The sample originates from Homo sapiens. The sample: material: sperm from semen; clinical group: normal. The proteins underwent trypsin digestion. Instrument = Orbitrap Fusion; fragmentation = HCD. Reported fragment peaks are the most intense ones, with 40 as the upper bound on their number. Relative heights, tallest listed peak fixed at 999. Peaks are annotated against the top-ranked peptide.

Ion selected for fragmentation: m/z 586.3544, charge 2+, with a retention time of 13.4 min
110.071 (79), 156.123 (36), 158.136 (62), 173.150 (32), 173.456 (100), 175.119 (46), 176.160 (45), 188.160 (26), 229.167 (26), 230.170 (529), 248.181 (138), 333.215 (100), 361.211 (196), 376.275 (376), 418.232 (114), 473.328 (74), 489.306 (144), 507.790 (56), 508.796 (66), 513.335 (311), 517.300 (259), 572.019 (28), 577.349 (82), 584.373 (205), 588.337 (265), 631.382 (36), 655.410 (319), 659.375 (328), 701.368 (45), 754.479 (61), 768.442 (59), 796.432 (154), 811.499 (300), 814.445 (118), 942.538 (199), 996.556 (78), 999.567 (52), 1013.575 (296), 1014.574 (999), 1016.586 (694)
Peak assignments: 376.275 y1, 513.335 y2, 584.373 y3, 655.410 y4, 754.479 y5, 811.499 y6, 361.211 b1, 418.232 b2, 517.300 b3, 588.337 b4, 659.375 b5, 796.432 b6, 333.215 a1, 489.306 a3, 631.382 a5, 768.442 a6, 577.349 precursor-H2O^2, 110.071 immonium H, 230.170 intact tag
Best candidate: (tmt)-MGVAAHK(tmt), probability 99%
Molecular formula: C46[13C]8H92N12[15N]2O12S
Bond coverage: 6 of 6
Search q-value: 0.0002
Protein's organism: Homo sapiens